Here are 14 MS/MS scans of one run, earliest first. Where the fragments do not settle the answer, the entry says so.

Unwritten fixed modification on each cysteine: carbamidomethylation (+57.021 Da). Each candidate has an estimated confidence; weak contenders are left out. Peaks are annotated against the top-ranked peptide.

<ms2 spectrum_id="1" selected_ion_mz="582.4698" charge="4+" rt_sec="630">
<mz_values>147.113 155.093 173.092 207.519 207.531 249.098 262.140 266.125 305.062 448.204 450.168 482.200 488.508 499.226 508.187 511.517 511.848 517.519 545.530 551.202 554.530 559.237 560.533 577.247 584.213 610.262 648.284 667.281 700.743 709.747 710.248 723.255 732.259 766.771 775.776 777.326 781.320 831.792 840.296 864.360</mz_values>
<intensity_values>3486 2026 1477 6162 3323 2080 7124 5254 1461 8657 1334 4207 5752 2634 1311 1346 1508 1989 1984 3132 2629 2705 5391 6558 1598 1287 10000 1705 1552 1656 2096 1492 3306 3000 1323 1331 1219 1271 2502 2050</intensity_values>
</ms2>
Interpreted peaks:
147.11 → y1
262.14 → y2
448.20 → y4
577.25 → y5
648.28 → y6
777.33 → y7
864.36 → y8
709.75 → y13^2
266.13 → b2
482.20 → b4
610.26 → b5
667.28 → b6
781.32 → b7
732.26 → b13^2
775.78 → b14^2
840.30 → b15^2
559.24 → y5-H2O
700.74 → y13-H2O^2
249.10 → b2-NH3
723.26 → b13-H2O^2
766.77 → b14-H2O^2
710.25 → y13^2+i
Sequences that fit:
1. HQSEQGNQGQESDSEAEGEDK with a calcium ion in place of two protons (+37.947 Da); the site is not settled: fairly confident
Source protein: SPARC-like protein 1 (Sparcl1, P70663)
Organism: Mus musculus

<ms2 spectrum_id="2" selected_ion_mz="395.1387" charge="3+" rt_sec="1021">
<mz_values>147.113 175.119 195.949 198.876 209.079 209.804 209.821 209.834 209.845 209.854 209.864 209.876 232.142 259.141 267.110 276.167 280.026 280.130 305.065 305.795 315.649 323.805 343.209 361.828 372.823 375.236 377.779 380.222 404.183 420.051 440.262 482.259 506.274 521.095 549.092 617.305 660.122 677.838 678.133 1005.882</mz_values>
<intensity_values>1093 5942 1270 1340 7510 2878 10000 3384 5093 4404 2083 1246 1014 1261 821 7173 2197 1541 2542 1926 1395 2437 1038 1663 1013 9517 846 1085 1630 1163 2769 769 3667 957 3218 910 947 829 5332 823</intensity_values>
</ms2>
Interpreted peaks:
175.12 → y1
276.17 → y2
375.24 → y3
506.27 → y4
420.05 → b3
549.09 → b4
678.13 → b5
259.14 → y2-NH3
617.31 → y5-H2O
660.12 → b5-H2O
521.10 → a4
Sequences that fit:
1. DHNEEMVTR + an iron(III) ion in place of three protons (+52.911 Da) (site open): fairly confident
Source protein: Secretogranin-1 (Chgb, P16014)
Organism: Mus musculus

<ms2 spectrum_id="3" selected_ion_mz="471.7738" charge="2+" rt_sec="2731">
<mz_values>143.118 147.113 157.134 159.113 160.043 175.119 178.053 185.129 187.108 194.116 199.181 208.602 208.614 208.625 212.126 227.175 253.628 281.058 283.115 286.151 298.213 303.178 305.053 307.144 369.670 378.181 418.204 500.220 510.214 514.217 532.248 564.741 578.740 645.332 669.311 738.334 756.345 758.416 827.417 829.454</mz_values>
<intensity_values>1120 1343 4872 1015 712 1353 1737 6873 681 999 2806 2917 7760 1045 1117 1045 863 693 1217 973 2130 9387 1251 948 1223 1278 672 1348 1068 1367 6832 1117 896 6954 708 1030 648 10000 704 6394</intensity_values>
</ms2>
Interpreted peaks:
175.12 → y1
303.18 → y2
418.20 → y3
532.25 → y4
645.33 → y5
758.42 → y6
829.45 → y7
185.13 → b2
298.21 → b3
286.15 → y2-NH3
157.13 → a2
199.18 → LI-CO internal
227.18 → LI internal
Sequences that fit:
1. IALINDQR: confident
Theoretical neutral mass: 941.5294 Da
Source protein: Amyloid beta precursor like protein 1 (Aplp1, Q03157)
Organism: Mus musculus

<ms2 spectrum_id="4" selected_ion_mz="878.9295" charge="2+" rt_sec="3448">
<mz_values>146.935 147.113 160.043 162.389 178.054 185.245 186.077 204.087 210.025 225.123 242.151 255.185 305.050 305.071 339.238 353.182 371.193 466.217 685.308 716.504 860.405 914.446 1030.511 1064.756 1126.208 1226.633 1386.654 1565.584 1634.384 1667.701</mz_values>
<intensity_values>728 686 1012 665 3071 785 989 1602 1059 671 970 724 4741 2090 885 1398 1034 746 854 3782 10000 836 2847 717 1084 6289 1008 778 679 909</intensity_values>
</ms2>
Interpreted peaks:
860.41 → y7
1030.51 → y9
1226.63 → y11
1386.65 → y12
371.19 → b3
225.12 → b2-H2O
353.18 → b3-H2O
242.15 → LQ internal
Sequences that fit:
1. ELQCPVGIPCQQTAR: fairly confident
Theoretical neutral mass: 1755.8396 Da
Source protein: Neurogenic locus notch homolog protein 3 (Notch3, Q61982)
Organism: Mus musculus

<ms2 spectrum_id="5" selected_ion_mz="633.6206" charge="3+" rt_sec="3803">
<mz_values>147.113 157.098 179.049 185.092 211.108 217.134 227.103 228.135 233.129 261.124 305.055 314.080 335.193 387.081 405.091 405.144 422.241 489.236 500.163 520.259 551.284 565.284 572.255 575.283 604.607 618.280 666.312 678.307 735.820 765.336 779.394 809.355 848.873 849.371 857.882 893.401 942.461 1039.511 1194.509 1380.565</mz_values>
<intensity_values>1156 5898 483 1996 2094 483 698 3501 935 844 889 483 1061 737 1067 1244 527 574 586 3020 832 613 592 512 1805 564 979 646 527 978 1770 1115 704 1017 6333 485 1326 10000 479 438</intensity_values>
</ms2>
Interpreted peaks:
147.11 → y1
335.19 → y3
678.31 → y12^2
735.82 → y13^2
809.36 → y14^2
857.88 → y15^2
572.26 → y15^3
604.61 → y16^3
185.09 → b2
848.87 → y15-H2O^2
849.37 → y15-NH3^2
157.10 → a2
Sequences that fit:
1. SPPFDNQLNVEDADSTK with a sodium ion in place of a proton (+21.982 Da); the site is not settled: tentative

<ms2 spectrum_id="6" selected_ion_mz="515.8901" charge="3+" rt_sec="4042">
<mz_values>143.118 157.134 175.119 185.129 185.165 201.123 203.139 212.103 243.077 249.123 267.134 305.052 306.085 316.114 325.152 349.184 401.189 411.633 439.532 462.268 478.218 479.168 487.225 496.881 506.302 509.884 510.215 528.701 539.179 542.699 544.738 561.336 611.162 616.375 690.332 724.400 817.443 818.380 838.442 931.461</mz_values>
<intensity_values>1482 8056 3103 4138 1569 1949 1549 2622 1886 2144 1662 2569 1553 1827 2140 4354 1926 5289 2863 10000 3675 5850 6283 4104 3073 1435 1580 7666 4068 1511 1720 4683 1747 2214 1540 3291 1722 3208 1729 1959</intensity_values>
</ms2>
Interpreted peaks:
175.12 → y1
349.18 → y3
462.27 → y4
561.34 → y5
724.40 → y6
838.44 → y7
544.74 → y9^2
439.53 → y11^3
496.88 → y13^3
611.16 → b6
509.88 → parent-H2O^3
510.22 → parent-NH3^3
Sequences that fit:
1. GGDDLDPNYVLSSR + a calcium ion in place of two protons (+37.947 Da) (site open): fairly confident

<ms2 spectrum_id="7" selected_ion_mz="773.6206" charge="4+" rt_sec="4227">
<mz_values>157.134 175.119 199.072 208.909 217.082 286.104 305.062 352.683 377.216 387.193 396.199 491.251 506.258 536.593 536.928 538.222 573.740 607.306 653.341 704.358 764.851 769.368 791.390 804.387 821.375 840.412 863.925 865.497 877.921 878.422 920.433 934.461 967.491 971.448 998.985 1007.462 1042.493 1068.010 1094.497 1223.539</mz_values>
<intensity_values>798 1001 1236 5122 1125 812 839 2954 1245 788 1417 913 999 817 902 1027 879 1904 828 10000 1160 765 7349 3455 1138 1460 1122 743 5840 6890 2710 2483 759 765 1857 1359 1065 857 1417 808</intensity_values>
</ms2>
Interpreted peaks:
175.12 → y1
377.22 → y3
506.26 → y4
607.31 → y5
704.36 → y6
352.68 → y6^2
791.39 → y7
396.20 → y7^2
920.43 → y8
1007.46 → y9
1094.50 → y10
1223.54 → y11
653.34 → b6
865.50 → b8
804.39 → b15^2
536.59 → b15^3
877.92 → b16^2
934.46 → b17^2
998.99 → b18^2
1042.49 → b19^2
387.19 → y7-H2O^2
199.07 → ES-H2O internal
217.08 → ES internal
536.93 → b15^3+i
878.42 → b16^2+i
Sequences that fit:
1. IPAAYHLVSQGHM(ox)DAFLESSESPTETTR via the M+1 peak: fairly confident
Theoretical neutral mass: 3089.4400 Da
Source protein: Alpha-2-macroglobulin-P (A2m, Q6GQT1)
Organism: Mus musculus

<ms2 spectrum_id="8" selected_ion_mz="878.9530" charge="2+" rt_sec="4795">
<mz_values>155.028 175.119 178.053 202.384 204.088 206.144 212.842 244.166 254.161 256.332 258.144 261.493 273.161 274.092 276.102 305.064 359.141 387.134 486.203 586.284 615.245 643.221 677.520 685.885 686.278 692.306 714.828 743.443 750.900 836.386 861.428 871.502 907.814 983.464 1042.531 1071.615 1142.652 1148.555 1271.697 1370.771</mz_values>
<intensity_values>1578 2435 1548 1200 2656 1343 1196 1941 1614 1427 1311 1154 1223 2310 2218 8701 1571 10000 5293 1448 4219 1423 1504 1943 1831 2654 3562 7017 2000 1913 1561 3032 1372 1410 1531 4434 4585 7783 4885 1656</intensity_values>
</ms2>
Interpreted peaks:
743.44 → y6
871.50 → y7
1071.62 → y9
1142.65 → y10
1271.70 → y11
1370.77 → y12
685.89 → y12^2
276.10 → b2
387.13 → b3
486.20 → b4
615.25 → b5
686.28 → b6
359.14 → a3
Sequences that fit:
1. M(ox)QQ(-nh3)VEASLQPETLRK: leaning

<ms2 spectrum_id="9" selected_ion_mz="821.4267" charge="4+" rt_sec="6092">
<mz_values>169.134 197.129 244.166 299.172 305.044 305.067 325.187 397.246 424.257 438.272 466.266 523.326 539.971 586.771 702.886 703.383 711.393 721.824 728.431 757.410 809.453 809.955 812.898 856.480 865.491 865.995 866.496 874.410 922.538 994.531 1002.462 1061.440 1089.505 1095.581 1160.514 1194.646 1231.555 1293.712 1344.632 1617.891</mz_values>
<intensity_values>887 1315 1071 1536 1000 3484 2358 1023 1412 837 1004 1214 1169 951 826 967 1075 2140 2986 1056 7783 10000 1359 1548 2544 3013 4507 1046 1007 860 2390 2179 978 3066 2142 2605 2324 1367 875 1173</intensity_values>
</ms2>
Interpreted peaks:
728.43 → y6
865.49 → y7
994.53 → y8
1095.58 → y9
1194.65 → y10
1293.71 → y11
711.39 → y12^2
1617.89 → y14
809.45 → y14^2
539.97 → y14^3
866.00 → y15^2
922.54 → y16^2
874.41 → b7
1002.46 → b9
1089.51 → b10
586.77 → b11-H2O^2
169.13 → PV-CO internal
197.13 → PV internal
325.19 → PVQ internal
424.26 → PVQV internal
438.27 → LPVQ internal
523.33 → PVQVV internal
809.96 → y14^2+i
866.50 → y15^2+i
Sequences that fit:
1. IDRESLCGASTSCLLPVQVVTEHPLELTR via the M+2 peak: fairly confident
Theoretical neutral mass: 3279.6591 Da
Source protein: Protocadherin gamma-C5 (Pcdhgc5, Q91XW9)
Organism: Mus musculus

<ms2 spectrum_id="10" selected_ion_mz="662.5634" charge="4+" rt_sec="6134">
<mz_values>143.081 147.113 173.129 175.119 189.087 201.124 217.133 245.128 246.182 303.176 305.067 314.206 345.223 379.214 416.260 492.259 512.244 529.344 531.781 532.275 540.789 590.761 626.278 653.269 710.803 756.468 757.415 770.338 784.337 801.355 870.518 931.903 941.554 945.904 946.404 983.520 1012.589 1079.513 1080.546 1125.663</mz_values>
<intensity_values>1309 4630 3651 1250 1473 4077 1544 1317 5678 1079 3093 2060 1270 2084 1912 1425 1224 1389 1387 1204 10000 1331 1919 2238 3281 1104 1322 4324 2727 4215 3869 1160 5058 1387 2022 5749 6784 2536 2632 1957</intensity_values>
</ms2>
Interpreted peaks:
147.11 → y1
246.18 → y2
757.42 → y6
379.21 → y6^2
983.52 → y8
492.26 → y8^2
540.79 → y9^2
1079.51 → y18^2
189.09 → b2
531.78 → y9-H2O^2
532.28 → y9-NH3^2
512.24 → PEER internal
Sequences that fit:
1. STEATLSFGYLDPFPPEERPEVK, carrying a calcium ion in place of two protons (+37.947 Da) at an undetermined site: tentative

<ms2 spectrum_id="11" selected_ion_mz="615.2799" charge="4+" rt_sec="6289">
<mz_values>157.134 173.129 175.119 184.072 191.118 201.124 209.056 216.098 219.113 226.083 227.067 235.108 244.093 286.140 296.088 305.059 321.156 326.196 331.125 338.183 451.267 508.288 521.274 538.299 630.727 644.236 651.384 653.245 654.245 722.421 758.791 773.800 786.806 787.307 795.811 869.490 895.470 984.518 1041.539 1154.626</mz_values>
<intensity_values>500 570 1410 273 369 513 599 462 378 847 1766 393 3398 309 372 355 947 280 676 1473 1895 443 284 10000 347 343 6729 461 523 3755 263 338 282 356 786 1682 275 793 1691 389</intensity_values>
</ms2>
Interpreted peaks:
175.12 → y1
338.18 → y2
451.27 → y3
538.30 → y4
651.38 → y5
326.20 → y5^2
722.42 → y6
869.49 → y7
984.52 → y8
1041.54 → y9
521.27 → y9^2
1154.63 → y10
244.09 → b2
331.13 → b3
321.16 → y2-NH3
226.08 → b2-H2O
227.07 → b2-NH3
216.10 → a2
173.13 → IS-CO internal
191.12 → FA-CO internal
201.12 → IS internal
219.11 → FA internal
286.14 → LGD internal
Sequences that fit:
1. DQSPASHEIATNLGDFAISLYR, carrying an iron(III) ion in place of three protons (+52.911 Da) at an undetermined site: fairly confident

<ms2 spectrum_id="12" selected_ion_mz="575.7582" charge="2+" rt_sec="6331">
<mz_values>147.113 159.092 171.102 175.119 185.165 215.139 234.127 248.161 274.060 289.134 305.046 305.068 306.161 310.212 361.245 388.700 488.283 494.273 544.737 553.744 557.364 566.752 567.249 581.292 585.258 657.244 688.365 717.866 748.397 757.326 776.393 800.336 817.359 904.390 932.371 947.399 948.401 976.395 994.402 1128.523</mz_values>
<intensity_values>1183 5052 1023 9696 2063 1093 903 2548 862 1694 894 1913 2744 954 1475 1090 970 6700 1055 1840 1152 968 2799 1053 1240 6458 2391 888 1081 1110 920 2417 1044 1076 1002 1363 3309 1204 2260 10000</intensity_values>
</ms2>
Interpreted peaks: no ion series assigned
Sequences that fit: not identified

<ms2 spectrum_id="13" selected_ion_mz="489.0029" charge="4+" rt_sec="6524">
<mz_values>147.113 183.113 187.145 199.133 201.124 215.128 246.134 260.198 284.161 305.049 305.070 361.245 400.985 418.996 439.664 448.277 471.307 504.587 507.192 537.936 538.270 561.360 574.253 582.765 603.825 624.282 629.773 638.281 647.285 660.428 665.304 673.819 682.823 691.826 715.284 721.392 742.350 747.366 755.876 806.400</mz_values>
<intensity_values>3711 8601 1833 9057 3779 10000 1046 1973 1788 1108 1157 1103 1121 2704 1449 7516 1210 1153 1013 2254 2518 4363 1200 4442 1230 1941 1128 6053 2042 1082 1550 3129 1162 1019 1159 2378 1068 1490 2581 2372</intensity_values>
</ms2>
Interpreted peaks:
147.11 → y1
260.20 → y2
361.25 → y3
448.28 → y4
561.36 → y5
660.43 → y6
755.88 → y14^2
806.40 → y15^2
603.83 → y11-H2O^2
747.37 → y14-NH3^2
201.12 → a2
Sequences that fit:
1. EVLTGNDEVIGQVLSTLK with a calcium ion in place of two protons (+37.947 Da) (unlocalised): tentative

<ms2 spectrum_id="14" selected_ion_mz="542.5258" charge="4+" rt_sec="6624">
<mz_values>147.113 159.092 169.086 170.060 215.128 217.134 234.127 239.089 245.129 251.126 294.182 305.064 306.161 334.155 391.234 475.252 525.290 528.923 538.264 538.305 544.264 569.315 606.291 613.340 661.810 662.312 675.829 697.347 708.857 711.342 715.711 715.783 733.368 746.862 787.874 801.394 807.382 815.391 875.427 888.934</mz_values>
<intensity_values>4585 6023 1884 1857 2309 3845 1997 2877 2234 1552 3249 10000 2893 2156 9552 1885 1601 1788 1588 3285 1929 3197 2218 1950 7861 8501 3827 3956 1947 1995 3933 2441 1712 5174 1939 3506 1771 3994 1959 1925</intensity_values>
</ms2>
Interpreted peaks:
147.11 → y1
294.18 → y2
391.23 → y3
538.31 → y4
675.83 → y11^2
334.16 → b2
815.39 → b13^2
888.93 → b14^2
306.16 → a2
538.26 → parent-NH3^4
159.09 → immonium W
Sequences that fit:
1. WFLLEQPEIQVAHFPFK with a potassium ion in place of a proton (+37.956 Da); the site is not settled: tentative

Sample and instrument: Biological source: Mus musculus. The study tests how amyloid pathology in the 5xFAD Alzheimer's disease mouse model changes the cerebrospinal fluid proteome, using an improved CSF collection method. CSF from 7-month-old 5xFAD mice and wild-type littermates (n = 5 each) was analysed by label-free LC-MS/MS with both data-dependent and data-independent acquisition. Proteins were subjected to digestion with trypsin. MS/MS on Q Exactive HF, fragmentation by HCD.